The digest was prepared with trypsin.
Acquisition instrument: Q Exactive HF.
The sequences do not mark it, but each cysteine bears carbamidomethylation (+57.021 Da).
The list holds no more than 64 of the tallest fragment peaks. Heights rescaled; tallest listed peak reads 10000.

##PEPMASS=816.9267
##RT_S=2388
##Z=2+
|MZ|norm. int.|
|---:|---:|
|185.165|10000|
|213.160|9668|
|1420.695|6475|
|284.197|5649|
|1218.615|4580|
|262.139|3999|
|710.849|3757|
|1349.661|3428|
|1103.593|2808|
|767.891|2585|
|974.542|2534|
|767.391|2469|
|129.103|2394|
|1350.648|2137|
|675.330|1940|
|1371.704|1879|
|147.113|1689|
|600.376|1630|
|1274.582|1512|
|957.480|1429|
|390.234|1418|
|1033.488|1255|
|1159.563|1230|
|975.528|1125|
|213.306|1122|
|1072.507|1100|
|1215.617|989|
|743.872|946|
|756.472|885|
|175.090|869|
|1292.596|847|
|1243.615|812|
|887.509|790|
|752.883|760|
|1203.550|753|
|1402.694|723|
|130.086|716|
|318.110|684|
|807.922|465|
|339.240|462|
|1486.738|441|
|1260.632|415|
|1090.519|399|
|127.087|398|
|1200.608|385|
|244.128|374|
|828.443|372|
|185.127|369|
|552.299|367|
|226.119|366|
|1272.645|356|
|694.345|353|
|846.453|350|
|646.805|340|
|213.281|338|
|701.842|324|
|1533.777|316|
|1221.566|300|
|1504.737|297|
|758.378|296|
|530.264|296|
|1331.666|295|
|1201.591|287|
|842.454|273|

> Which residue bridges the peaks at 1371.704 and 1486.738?
Gap of 115.034 observed, consistent with residue mass 115.027 for aspartate (D).

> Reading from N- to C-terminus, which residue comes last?
K = lysine.

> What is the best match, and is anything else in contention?
- VLAMDESMRPIKDK	0.99

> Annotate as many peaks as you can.
y1 147.113, y2 262.139, y3 390.234, y5 600.376, y6 756.472, y7 887.509, y8 974.542, y9 1103.593, y9++ 552.299, y10 1218.615, y11 1349.661, y11++ 675.330, y12 1420.695, y12++ 710.849, y13 1533.777, y13++ 767.391, b2 213.160, b3 284.197, b5 530.264, b9 1033.488, b11 1243.615, b12 1371.704, b13 1486.738, b13++ 743.872, y1-H2O 129.103, y1-NH3 130.086, y2-H2O 244.128, y10-H2O 1200.608, y10-NH3 1201.591, y12-H2O++ 701.842, a2 185.165, a11 1215.617, parent-H2O++ 807.922, LA internal 185.127, AMD internal 318.110, PIK internal 339.240, y13++ isotope 767.891

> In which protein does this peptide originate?
Uncharacterized protein (DPMN_187041, A0A9D4I8P9), residues 150 to 163 (other genes whose proteins hold it: 2).

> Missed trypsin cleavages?
1 skipped, after K12.